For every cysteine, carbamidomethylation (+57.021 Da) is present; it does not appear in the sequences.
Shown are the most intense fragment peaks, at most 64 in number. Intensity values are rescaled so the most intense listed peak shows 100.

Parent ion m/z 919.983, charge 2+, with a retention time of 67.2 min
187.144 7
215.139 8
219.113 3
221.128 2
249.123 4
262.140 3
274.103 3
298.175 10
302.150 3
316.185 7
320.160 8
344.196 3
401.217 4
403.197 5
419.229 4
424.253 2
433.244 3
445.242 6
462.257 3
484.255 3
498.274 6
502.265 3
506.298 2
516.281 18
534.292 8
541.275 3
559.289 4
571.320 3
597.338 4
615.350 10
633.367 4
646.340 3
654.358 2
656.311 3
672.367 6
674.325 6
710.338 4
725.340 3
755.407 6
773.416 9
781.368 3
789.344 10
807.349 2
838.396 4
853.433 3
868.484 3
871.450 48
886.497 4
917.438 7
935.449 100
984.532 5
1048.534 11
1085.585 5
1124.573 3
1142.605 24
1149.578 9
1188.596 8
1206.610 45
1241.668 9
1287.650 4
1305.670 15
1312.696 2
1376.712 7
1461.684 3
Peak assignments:
- 262.140: y2 +DK
- 462.257: y4 +TV
- 710.338: y6 +TM[+15.9949]
- 781.368: y7 +A
- 838.396: y8 +G
- 935.449: y9 +P
- 1048.534: y10 +I
- 1149.578: y11 +T
- 1206.610: y12 +G
- 1305.670: y13 +V
- 1376.712: y14 +A
- 215.139: b2 +TL
- 316.185: b3 +T
- 534.292: b5 +FA
- 633.367: b6 +V
- 646.340: y6-CH4SO
- 871.450: y9-CH4SO
- 917.438: y9-H2O
- 984.532: y10-CH4SO
- 1085.585: y11-CH4SO
- 1142.605: y12-CH4SO
- 1188.596: y12-H2O
- 1241.668: y13-CH4SO
- 1287.650: y13-H2O
- 298.175: b3-H2O
- 445.242: b4-H2O
- 516.281: b5-H2O
- 615.350: b6-H2O
- 672.367: b7-H2O
- 773.416: b8-H2O
- 886.497: b9-H2O
- 187.144: a2
- 506.298: a5
- 219.113: internal FA
- 221.128: internal TF-CO
- 249.123: internal TF
- 302.150: internal TFA-H2O
- 320.160: internal TFA
- 419.229: internal TFAV
- 433.244: internal LTFA
Match: TLTFAVGTIPGATM[+15.9949]TVDK
ID confidence: 0.99
Mods: oxidation on M14; Matched intensity: 83%; Backbone bonds with an ion: 13 of 17; Organism: Sordaria macrospora; Stretches of unproven order: T1-L2, T13-M14, T15-V16, D17-K18

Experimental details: The sample comes from Sordaria macrospora. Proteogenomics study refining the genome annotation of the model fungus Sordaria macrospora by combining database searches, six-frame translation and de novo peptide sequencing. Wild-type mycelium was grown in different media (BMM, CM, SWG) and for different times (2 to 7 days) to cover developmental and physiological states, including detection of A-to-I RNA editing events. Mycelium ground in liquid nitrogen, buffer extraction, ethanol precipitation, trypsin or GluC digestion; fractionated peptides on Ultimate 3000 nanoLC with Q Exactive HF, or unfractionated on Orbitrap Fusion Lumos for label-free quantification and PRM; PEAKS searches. Experimental condition: strain: R19027 (wild type); genotype: wild type; genome: PRJNA391581; material: mycelium; time: 7 days; medium: BMM liquid medium; method: trypsin digestion, pH 8. enzyme=trypsin.